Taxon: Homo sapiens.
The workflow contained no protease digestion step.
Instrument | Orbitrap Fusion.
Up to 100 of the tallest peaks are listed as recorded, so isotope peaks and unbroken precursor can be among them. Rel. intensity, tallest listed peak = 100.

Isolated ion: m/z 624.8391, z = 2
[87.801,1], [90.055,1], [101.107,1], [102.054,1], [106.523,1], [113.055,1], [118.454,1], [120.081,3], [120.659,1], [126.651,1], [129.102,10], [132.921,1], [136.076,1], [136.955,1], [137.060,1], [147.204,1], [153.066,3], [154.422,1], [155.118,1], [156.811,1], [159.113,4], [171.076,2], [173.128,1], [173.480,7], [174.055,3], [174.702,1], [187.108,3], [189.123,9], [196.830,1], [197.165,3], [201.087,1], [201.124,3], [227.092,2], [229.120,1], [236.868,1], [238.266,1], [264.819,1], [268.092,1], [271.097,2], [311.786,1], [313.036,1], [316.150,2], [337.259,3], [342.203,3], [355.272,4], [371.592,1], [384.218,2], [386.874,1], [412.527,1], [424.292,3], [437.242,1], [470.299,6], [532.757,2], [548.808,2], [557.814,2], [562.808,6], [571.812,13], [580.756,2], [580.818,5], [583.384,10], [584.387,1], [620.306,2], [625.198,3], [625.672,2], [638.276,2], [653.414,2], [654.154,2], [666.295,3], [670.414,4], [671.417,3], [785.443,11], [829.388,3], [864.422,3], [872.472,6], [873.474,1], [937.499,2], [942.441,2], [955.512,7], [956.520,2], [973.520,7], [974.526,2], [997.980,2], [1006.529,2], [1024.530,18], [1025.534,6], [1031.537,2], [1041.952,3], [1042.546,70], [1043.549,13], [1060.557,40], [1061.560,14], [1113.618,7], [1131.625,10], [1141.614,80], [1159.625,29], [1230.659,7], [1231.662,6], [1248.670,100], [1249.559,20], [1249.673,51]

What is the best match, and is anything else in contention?
  KLLDLSDSTSVA (prob. 0.99)

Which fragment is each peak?
ion	m/z
y1	90.055
a1	101.107
internal SV-CO	159.113
internal LS-CO	173.128
internal SV	187.108
y2	189.123
internal LS	201.124
internal LD	229.120
internal DLS	316.150
b3-H2O	337.259
internal LLD	342.203
b3	355.272
b7-H2O++	384.218
b4	470.299
b5	583.384
b5 13C	584.387
y7	666.295
b6	670.414
b6 13C	671.417
b7	785.443
b8	872.472
b8 13C	873.474
b9-H2O	955.512
b9-H2O 13C	956.520
b9	973.520
b9 13C	974.526
b10-H2O	1042.546
b10-H2O 13C	1043.549
b10	1060.557
b10 13C	1061.560
a11	1131.625
b11-H2O	1141.614
b11	1159.625
parent	1248.670
parent 13C	1249.673

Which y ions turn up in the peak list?
y1, y2 and y7.

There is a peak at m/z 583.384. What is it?
You are looking at b5 at m/z 583.384, which corresponds to the first 5 residues (KLLDL), charge 1+.

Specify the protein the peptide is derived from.
Rho-associated protein kinase 1 (ROCK1, Q13464), residues 1093 to 1104.